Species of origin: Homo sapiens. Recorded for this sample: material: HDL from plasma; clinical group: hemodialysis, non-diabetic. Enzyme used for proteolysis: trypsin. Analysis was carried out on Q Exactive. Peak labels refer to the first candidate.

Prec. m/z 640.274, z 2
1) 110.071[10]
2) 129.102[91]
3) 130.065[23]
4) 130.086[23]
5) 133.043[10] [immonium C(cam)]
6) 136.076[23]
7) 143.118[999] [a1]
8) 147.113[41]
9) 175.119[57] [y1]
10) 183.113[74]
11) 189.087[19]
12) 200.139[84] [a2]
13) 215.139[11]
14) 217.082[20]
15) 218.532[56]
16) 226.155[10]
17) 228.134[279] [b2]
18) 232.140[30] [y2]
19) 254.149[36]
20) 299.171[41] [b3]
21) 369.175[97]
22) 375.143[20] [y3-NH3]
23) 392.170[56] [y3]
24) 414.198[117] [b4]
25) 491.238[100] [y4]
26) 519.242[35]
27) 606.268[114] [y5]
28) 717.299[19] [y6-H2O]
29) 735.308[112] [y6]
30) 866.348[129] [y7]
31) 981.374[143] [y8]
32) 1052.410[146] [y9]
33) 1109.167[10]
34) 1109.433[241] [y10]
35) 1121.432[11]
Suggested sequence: [Carbamidomethyl]-LGADMEDVC[Carbamidomethyl]GR [highly likely, 85%]
Molecular formula: C49H82N16O20S2; Theoretical neutral mass: 1278.5333 Da; Bonds covered: 10 of 10; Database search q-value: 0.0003; From protein: Apolipoprotein E (APOE, P02649); Position in protein: 122-132; Neutral mass: 1278.533 Da